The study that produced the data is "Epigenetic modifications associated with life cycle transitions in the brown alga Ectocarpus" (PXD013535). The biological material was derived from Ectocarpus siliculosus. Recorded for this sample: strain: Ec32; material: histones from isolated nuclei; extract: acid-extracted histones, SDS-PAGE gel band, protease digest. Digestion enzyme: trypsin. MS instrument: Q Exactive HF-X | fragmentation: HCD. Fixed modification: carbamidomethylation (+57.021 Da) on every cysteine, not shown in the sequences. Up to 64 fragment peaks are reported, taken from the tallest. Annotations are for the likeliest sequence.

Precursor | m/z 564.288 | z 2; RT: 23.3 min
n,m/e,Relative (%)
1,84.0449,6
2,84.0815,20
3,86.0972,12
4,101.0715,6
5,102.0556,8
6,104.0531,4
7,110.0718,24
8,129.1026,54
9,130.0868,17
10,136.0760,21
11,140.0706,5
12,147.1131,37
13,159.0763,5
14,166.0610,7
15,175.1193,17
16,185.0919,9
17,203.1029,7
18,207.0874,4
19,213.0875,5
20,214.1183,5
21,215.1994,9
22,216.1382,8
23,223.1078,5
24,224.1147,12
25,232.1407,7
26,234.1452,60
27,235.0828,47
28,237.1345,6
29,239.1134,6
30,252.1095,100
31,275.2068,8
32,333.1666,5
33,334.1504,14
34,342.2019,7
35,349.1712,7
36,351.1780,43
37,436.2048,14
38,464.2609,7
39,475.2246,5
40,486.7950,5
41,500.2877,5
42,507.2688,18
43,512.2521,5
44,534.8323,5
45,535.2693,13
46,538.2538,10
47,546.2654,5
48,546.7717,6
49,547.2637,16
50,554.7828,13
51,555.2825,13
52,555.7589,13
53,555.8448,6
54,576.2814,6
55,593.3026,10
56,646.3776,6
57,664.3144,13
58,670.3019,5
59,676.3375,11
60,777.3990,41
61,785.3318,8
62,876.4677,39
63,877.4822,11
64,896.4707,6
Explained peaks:
252.1095: b2+
234.1452: y2+
129.1026: y1-H2O+
235.0828: b2-NH3+
351.1780: b3+
777.3990: y7+
876.4677: y8+
147.1131: y1+
110.0718: H immonium
84.0815: K-NH3 immonium
507.2688: y9++
130.0868: y1-NH3+
334.1504: b3-NH3+
436.2048: y4+
535.2693: y5+
664.3144: y6+
555.2825: precursor-H2O++
86.0972: L/I immonium
224.1147: a2+
593.3026: b5+
102.0556: E immonium
464.2609: b4+
349.1712: y3+
342.2019: internal VIE
84.0449: E-H2O immonium
576.2814: b5-NH3+
237.1345: internal HV
333.1666: b3-H2O+
Call: NHVIEVSDSK (prob. 99%)
Mods: none
Chemical formula: C47H78N14O18
Calculated mass: 1126.5619 Da
Explained intensity: 70%
Cleavages seen: 9 of 9
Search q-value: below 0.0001
Source protein: glycerol-3-phosphate dehydrogenase (GPD, D7FI31)
Location: 270-279